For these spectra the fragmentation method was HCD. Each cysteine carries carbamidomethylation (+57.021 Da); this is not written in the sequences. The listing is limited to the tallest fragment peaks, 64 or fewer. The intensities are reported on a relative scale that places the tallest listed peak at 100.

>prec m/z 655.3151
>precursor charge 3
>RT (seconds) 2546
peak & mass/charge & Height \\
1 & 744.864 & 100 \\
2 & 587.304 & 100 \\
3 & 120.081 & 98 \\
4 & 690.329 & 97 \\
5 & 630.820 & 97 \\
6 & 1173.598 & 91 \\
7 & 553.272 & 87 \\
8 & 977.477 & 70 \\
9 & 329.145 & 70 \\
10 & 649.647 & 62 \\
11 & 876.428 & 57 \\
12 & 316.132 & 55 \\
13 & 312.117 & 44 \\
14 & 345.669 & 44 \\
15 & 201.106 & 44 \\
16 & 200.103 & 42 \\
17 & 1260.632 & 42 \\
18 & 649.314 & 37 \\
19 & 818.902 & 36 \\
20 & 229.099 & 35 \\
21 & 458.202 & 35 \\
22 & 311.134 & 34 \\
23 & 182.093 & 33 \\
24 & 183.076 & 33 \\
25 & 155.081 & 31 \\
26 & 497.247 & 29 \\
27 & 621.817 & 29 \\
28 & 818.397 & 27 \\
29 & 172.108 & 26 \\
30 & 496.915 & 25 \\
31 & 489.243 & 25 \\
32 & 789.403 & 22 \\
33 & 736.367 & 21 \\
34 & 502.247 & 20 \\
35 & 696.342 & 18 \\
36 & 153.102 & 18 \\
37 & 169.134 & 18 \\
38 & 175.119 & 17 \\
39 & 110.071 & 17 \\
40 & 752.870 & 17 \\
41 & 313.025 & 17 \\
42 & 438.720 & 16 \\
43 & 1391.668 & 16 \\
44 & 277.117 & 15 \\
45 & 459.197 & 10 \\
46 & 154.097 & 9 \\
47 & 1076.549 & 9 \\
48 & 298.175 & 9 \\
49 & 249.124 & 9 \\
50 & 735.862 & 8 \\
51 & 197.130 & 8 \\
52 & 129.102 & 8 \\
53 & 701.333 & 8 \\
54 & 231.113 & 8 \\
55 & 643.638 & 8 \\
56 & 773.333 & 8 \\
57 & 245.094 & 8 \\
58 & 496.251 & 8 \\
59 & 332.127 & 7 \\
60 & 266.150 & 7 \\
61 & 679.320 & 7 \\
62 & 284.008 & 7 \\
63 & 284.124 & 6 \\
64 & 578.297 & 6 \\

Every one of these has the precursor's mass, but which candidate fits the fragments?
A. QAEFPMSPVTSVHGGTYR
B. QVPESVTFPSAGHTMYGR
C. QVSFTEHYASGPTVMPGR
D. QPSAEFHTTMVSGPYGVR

Selected: A, QAEFPMSPVTSVHGGTYR. Count of matched b and y ions: 21 for A, 1 for B, 3 for C and 1 for D.

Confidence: 99%
Identified fragments:
y1	175.119
y4	496.251
y5	553.272
y6	690.329
y6++	345.669
y7	789.403
y8	876.428
y8++	438.720
y9	977.477
y9++	489.243
y10	1076.549
y11	1173.598
y11++	587.304
y12	1260.632
y12++	630.820
y13	1391.668
y13++	696.342
y14++	744.864
y15++	818.397
b2	200.103
b3	329.145
y11-H2O++	578.297
y12-H2O++	621.817
y14-H2O++	735.862
b2-H2O	182.093
b2-NH3	183.076
b3-H2O	311.134
b3-NH3	312.117
b4-H2O	458.202
b7-H2O	773.333
a2	172.108
parent-H2O+++	649.314
parent-NH3+++	649.647
int. PV-CO	169.134
int. PV	197.130
int. PM-CO	201.106
int. PM	229.099
int. EF-CO	249.124
int. EF	277.117
int. PVT	298.175
int. PMS	316.132
imm. H	110.071
imm. F	120.081
y15++ isotope	818.902